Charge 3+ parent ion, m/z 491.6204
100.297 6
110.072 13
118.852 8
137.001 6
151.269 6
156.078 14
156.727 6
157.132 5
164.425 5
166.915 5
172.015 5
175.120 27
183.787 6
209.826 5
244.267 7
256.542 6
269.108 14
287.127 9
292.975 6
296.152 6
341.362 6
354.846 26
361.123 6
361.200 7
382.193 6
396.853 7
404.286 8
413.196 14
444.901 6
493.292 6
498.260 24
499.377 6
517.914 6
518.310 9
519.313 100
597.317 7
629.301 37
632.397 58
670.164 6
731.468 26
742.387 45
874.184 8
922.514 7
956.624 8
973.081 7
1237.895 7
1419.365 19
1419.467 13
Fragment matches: 175.120 is y1, 361.200 is y2, 498.260 is y3, 629.301 is y4, 742.387 is y5, 404.286 is b1, 519.313 is b2, 632.397 is b3, 731.468 is b4, 269.108 is int(MH), 382.193 is int(LMH), 110.072 is imm(H)
Top candidate: (tmtpro)-VDLVLMHWR 0.99
PTMs: a TMTpro tag on the N-terminus | Formula: C62[13C]7H110N16[15N]2O15S | Monoisotopic mass: 1471.8294 Da | Precursor error: +6.7 ppm | Bonds covered: 8 of 8 | Protein: DnaJ heat shock protein family (Hsp40) member C13 (Dnajc13, D4AFX7) | Residues: 719-727 | Neutral mass: 1471.839 Da

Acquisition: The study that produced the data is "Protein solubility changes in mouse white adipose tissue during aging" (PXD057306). This sample is of Mus musculus origin. Experimental condition: run type: fraction series; material: white adipose tissue; fraction: basic pH reverse phase fraction 12. For digestion, trypsin was used. Setup: Q Exactive HF, HCD.